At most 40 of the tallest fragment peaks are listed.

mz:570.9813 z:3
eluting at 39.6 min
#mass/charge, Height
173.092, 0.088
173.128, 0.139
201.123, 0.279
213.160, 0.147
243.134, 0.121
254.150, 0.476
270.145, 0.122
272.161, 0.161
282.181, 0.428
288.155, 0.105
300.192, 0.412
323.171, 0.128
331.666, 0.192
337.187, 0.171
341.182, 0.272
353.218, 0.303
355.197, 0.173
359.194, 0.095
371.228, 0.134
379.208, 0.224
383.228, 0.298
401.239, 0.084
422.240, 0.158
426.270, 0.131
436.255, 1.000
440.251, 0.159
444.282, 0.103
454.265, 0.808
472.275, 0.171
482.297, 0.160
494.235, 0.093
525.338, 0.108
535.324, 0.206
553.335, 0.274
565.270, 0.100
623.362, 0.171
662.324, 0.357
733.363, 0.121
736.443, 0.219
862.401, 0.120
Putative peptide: IGRQPAILEAPADFGR (confidence 0.99)
Molecular formula: C76H123N23O22
Theoretical neutral mass: 1709.9213 Da
Error: +0.4 ppm
From protein: N5-carboxyaminoimidazole ribonucleotide synthase (purK, A0A0H3CBG8)
Protein positions: 176-191
Taxon: Caulobacter vibrioides
Neutral mass: 1709.922 Da
Fragment ions:
y(6) 2+: 331.666
y(3): 379.208
y(4): 494.235
y(5): 565.270
b(6): 623.362
y(6): 662.324
y(7): 733.363
b(7): 736.443
y(8): 862.401

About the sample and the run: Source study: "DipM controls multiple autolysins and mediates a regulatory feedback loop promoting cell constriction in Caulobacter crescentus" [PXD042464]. Sample from Caulobacter vibrioides. Sample conditions: strain: NA1000 derivative; material: cells; extract: anti-FLAG co-immunoprecipitation after formaldehyde crosslinking. Protein cleavage by trypsin. Peptides were fragmented with HCD and the spectra were recorded on Q Exactive Plus.